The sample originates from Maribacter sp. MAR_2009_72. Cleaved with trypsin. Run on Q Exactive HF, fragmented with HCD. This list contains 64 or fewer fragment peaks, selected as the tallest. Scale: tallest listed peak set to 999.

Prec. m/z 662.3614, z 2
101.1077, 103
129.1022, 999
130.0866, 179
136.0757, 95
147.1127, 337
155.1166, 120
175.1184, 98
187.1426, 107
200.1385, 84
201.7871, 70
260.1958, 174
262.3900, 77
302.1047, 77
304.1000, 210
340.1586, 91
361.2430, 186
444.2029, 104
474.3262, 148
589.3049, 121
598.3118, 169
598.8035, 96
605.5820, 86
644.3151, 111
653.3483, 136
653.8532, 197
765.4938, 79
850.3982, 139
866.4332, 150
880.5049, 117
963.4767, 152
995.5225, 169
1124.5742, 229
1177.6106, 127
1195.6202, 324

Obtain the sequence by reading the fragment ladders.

The precursor has m/z 662.3614 and charge 2+, which gives a neutral mass of 1322.708 Da.

Take water plus a proton (19.018) as the start and read the y series from the C-terminus:
y1 147.1127: +128.0949 = K
y2 260.1958: +113.0831 = L/I
y3 361.2430: +101.0472 = T
y4 474.3262: +113.0832 = L/I
y6 765.4938: +291.1676 = a gap (could be K + Y, in either order)
y7 880.5049: +115.0111 = D
y8 995.5225: +115.0176 = D
y9 1124.5742: +129.0517 = E
y10 1195.6202: +71.0460 = A
Last y -> MH+ (whole peptide): 128.10 = K

For the b series, read from the N-terminus and start from a proton (1.007):
b2 200.1385: +199.1312 = a gap (could be A + K, in either order)
b4 444.2029: +244.0644 = a gap (could be D + E, in either order)
b(n) 850.3982: +406.1953 = unidentified residues
b(n) 963.4767: +113.0785 = L/I
b(n) 1177.6106: +214.1339 = a gap (could be L/I + T, in either order)
Difference between MH+ less water and the last b ion: 128.09 = K

That gives KAEDD[gap 291.1676]LTLK; these steps do not settle the rest. L is written for L/I.

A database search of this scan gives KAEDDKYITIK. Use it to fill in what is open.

KY weighs 291.158, for the gap of 291.1676.
Calculated mass 1322.708 Da; observed 1322.708 Da.

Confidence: 99%
Ions assigned:
  101.11 a1
  129.10 y1-18
  130.09 y1-17
  136.08 immonium Y
  147.11 y1
  200.14 b2
  260.20 y2
  361.24 y3
  444.20 b4
  474.33 y4
  589.30 b10^2
  598.31 y10^2
  653.35 prec-18^2
  653.85 prec-17^2
  765.49 y6
  850.40 b7
  880.50 y7
  963.48 b8
  995.52 y8
  1124.57 y9
  1177.61 b10
  1195.62 y10